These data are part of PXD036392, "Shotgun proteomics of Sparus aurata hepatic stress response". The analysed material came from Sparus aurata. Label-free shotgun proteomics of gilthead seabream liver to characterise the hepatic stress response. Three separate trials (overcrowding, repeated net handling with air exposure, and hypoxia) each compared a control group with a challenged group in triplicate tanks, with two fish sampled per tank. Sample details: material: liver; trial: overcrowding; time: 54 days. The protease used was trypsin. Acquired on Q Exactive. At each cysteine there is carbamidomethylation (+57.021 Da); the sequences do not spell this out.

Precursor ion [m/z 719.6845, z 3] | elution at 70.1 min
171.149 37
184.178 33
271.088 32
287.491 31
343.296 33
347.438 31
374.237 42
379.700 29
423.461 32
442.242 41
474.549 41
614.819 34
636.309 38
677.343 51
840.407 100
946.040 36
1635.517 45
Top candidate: VVTNQYNNPSSLYSSENIK
Conf.: 0.60
Fragment annotation:
y3: 374.237
y6: 677.343
y7: 840.407
a2: 171.149